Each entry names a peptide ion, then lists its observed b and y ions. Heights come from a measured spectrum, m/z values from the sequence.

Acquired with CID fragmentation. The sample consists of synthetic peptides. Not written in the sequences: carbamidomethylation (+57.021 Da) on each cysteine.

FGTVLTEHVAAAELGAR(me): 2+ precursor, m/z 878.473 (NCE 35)
306.145 30 b(3)
317.193 40 y(3)
386.719 40 y(8)^2
405.213 20 b(4)
430.277 120 y(4)
443.227 10 b(8)^2
504.783 30 y(10)^2
518.297 40 b(5)
559.320 100 y(5)
569.304 10 y(11)^2
599.317 60 b(12)^2
619.345 50 b(6)
619.828 20 y(12)^2
630.357 200 y(6)
663.838 10 b(13)^2
676.370 160 y(13)^2
701.394 310 y(7)
720.380 20 b(14)^2
725.904 100 y(14)^2
748.388 70 b(7)
748.891 20 b(15)^2
772.431 999 y(8)
776.428 80 y(15)^2
784.409 10 b(16)^2
804.939 80 y(16)^2
871.500 360 y(9)
885.446 100 b(8)
984.515 420 b(9)
1008.559 799 y(10)
1055.552 190 b(10)
1126.589 150 b(11)
1137.601 400 y(11)
1197.626 90 b(12)
1238.649 619 y(12)
1326.669 120 b(13)
1351.733 200 y(13)
1439.753 40 b(14)
1450.801 20 y(14)
1496.774 20 b(15)
1567.812 40 b(16)

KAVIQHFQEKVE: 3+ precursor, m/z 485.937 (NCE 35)
148.060 62 y(1)
188.116 25 y(3)^2
200.139 37 b(2)
247.129 100 y(2)
270.679 12 b(5)^2
299.208 50 b(3)
316.666 50 y(5)^2
339.208 200 b(6)^2
375.224 75 y(3)
390.200 262 y(6)^2
412.292 175 b(4)
412.742 150 b(7)^2
458.730 287 y(7)^2
476.772 362 b(8)^2
504.266 150 y(4)
522.759 112 y(8)^2
540.350 87 b(5)
541.293 212 b(9)^2
579.301 200 y(9)^2
605.341 362 b(10)^2
628.835 412 y(10)^2
632.325 225 y(5)
654.875 450 b(11)^2
664.354 999 y(11)^2
677.409 162 b(6)
779.393 175 y(6)
824.478 62 b(7)
916.452 50 y(7)
1044.511 12 y(8)
1081.579 50 b(9)

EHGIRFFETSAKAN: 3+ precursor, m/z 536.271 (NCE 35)
204.098 87 y(2)
267.109 130 b(2)
296.158 87 y(6)^2
403.230 217 y(4)
434.214 217 y(8)^2
444.230 43 b(7)^2
490.262 348 y(5)
507.748 130 y(9)^2
508.751 174 b(8)^2
585.799 348 y(10)^2
591.310 478 y(6)
593.315 130 b(5)
638.309 43 b(11)^2
642.341 130 y(11)^2
670.852 999 y(12)^2
702.357 43 b(12)^2
720.352 304 y(7)
737.875 87 b(13)^2
867.421 217 y(8)

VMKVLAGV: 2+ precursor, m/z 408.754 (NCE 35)
118.086 10 y(1)
175.108 80 y(2)
231.116 260 b(2)
246.145 110 y(3)
350.215 70 b(7)^2
359.229 90 y(4)
458.297 100 y(5)
571.364 160 b(5)
586.392 999 y(6)
642.401 150 b(6)
699.422 130 b(7)
717.433 180 y(7)

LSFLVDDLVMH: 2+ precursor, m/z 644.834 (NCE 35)
201.123 30 b(2)
287.117 60 y(2)
348.192 170 b(3)
386.186 190 y(3)
461.276 230 b(4)
471.242 10 y(8)^2
499.270 50 y(4)
544.776 579 y(9)^2
560.344 270 b(5)
588.292 50 y(10)^2
614.297 170 y(5)
675.371 60 b(6)
729.324 959 y(6)
790.398 50 b(7)
828.392 999 y(7)
903.482 120 b(8)
941.476 320 y(8)
1002.551 50 b(9)
1088.544 210 y(9)
1133.591 20 b(10)
1175.577 40 y(10)

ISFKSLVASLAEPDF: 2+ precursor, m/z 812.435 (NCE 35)
281.113 60 y(2)
378.166 609 y(3)
467.274 20 b(9)^2
476.287 10 b(4)
507.209 80 y(4)
523.816 10 b(10)^2
559.334 20 b(11)^2
563.319 20 b(5)
578.246 40 y(5)
623.856 50 b(12)^2
638.843 10 y(12)^2
672.382 40 b(13)^2
676.403 130 b(6)
691.330 110 y(6)
712.377 90 y(13)^2
729.896 300 b(14)^2
755.893 60 y(14)^2
775.471 340 b(7)
778.362 140 y(7)
846.508 180 b(8)
849.399 190 y(8)
933.540 150 b(9)
948.467 70 y(9)
1046.625 160 b(10)
1061.551 40 y(10)
1117.662 270 b(11)
1148.583 30 y(11)
1246.704 999 b(12)

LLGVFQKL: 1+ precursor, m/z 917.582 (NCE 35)
284.197 30 b(3)
383.265 90 b(4)
388.255 100 y(3)
530.334 150 b(5)
535.324 390 y(4)
634.392 70 y(5)
658.392 549 b(6)
691.414 609 y(6)
786.487 999 b(7)
804.498 260 y(7)

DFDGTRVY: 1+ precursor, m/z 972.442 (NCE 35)
536.199 10 b(5)
595.320 999 y(5)
692.300 130 b(6)
710.347 40 y(6)
791.368 110 b(7)
857.415 889 y(7)

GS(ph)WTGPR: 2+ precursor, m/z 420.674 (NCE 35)
175.119 40 y(1)
215.624 50 y(4)^2
225.027 60 b(2)
272.172 150 y(2)
308.664 60 y(5)^2
329.193 629 y(3)
392.163 470 y(6)^2
411.106 999 b(3)
430.241 260 y(4)
512.154 240 b(4)
569.176 20 b(5)
616.320 120 y(5)
666.228 30 b(6)

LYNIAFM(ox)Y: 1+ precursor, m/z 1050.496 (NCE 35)
329.117 60 y(2)
391.198 70 b(3)
476.185 200 y(3)
504.282 60 b(4)
547.222 230 y(4)
575.319 140 b(5)
660.306 140 y(5)
722.387 400 b(6)
774.349 140 y(6)
869.423 999 b(7)
937.412 20 y(7)